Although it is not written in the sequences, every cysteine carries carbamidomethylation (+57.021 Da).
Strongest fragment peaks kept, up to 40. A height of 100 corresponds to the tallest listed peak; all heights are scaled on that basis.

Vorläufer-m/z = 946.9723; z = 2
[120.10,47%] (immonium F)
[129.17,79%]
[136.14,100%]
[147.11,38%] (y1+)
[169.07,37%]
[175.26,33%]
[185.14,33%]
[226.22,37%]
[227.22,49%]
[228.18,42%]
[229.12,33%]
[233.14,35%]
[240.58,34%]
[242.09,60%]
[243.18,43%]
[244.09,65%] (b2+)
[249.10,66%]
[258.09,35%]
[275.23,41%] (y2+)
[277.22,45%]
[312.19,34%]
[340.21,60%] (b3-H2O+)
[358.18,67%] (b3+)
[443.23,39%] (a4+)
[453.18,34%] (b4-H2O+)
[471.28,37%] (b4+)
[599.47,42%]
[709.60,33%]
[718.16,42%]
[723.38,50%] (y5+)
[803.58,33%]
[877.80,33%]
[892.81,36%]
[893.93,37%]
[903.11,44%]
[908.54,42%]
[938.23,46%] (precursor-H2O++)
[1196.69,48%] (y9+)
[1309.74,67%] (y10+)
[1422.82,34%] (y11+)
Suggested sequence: ENNILIQETDWFDKK (confidence 0.99)
PTMs: none
Calculated monoisotopic mass: 1891.9316 Da
Share of listed intensity explained: 37%
Backbone bonds with an ion: 8 of 14
Order not shown by the fragments: E1-N2, Q7-D10, W11-D13

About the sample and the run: Taxonomy: Buchnera aphidicola str. APS (Acyrthosiphon pisum). The sample: strain: APS (symbiont of Acyrthosiphon pisum); material: Buchnera cells isolated from pea aphids; host: Acyrthosiphon pisum line LSR1, 4th instar. Cleaved with trypsin. MS used: Orbitrap Fusion. Low-resolution MS/MS; allow 0.5 m/z on fragment masses.